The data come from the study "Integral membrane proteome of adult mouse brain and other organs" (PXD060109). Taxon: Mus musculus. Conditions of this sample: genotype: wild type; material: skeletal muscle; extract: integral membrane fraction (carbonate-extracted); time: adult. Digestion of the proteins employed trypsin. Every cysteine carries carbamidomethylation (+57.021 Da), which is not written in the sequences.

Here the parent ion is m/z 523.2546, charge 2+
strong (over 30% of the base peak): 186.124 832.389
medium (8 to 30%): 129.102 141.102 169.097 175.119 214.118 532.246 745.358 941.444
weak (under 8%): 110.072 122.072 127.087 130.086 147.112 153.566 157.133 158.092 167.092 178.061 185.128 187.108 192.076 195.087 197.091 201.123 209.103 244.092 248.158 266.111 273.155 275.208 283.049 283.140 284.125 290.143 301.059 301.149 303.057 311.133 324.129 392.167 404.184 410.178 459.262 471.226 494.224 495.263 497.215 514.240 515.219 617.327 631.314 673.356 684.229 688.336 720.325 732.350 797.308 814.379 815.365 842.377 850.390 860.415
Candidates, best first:
  NVSGGVQNDR: 99%
Formula: C40H68N16O17
Monoisotopic mass: 1044.4948 Da
Precursor error: -0.2 ppm
Share of listed intensity explained: 69%
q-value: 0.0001
Measured neutral mass: 1044.495 Da
Order not shown by the fragments: N1-V2
Fragment assignments:
mz,ion
158.092,y1-NH3+
169.097,int. VS-H2O
175.119,y1+
186.124,a2+
187.108,int. VS
197.091,b2-NH3+
214.118,b2+
273.155,a3+
283.140,b3-H2O+
284.125,b3-NH3+
290.143,y2+
301.149,b3+
404.184,y3+
515.219,y4-NH3+
532.246,y4+
631.314,y5+
688.336,y6+
745.358,y7+
814.379,y8-H2O+
815.365,y8-NH3+
832.389,y8+